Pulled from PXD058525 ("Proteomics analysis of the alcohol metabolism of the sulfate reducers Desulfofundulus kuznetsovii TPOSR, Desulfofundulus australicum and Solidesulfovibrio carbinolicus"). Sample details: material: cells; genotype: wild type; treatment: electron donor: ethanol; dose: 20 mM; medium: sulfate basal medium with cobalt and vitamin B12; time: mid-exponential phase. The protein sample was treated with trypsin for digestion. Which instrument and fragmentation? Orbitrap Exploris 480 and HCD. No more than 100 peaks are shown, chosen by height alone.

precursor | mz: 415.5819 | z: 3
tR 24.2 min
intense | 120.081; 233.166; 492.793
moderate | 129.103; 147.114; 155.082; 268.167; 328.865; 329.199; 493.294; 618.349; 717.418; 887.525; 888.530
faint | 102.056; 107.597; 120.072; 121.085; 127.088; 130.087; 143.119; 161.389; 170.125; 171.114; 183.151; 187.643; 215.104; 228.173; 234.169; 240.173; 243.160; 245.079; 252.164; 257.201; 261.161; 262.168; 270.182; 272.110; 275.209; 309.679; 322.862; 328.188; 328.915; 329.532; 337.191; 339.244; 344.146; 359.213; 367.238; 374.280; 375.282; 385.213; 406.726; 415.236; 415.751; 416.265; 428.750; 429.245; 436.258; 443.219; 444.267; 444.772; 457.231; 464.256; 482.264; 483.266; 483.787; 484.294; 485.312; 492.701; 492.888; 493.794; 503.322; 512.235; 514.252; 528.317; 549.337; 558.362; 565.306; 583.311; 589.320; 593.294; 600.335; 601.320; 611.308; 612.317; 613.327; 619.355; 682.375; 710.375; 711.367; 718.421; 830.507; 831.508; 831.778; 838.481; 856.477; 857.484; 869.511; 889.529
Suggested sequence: FLPGLVDEVKK (99%)
Modifications: none
Formula: C59H97N13O16
Calculated monoisotopic mass: 1243.7176 Da
Precursor mass error: +5.0 ppm
Explained intensity: 89%
Cleavages seen: 10 of 10
Neutral mass: 1243.724 Da
Order not fixed by the main ion series: none
Assigned peaks:
147.114: y1+
275.209: y2+
374.280: y3+
187.643: y3++
503.322: y4+
252.164: y4++
618.349: y5+
309.679: y5++
717.418: y6+
359.213: y6++
830.507: y7+
887.525: y8+
444.267: y8++
492.793: y9++
328.865: y9+++
549.337: y10++
261.161: b2+
528.317: b5+
129.103: y1-H2O+
130.087: y1-NH3+
257.201: y2-H2O+
485.312: y4-H2O+
243.160: y4-H2O++
600.335: y5-H2O+
601.320: y5-NH3+
869.511: y8-H2O+
483.787: y9-H2O++
233.166: a2+
127.088: PG-CO internal
143.119: GL-CO internal
155.082: PG internal
171.114: GL internal
215.104: VD internal
228.173: VK internal
245.079: DE internal
268.167: LPG internal
270.182: GLV internal
328.188: LVD internal
344.146: VDE internal
367.238: PGLV internal
385.213: GLVD internal
443.219: VDEV internal
457.231: LVDE internal
482.264: PGLVD internal
611.308: PGLVDE internal
102.056: E immonium
120.081: F immonium
121.085: F immonium M+1
234.169: a2+ M+1
329.199: y9+++ M+1
329.532: y9+++ M+2
375.282: y3+ M+1
444.772: y8++ M+1
483.266: PGLVD internal M+1
484.294: y9-H2O++ M+1
493.294: y9++ M+1
493.794: y9++ M+2
612.317: PGLVDE internal M+1
619.355: y5+ M+1
718.421: y6+ M+1
831.508: y7+ M+1
888.530: y8+ M+1
889.529: y8+ M+2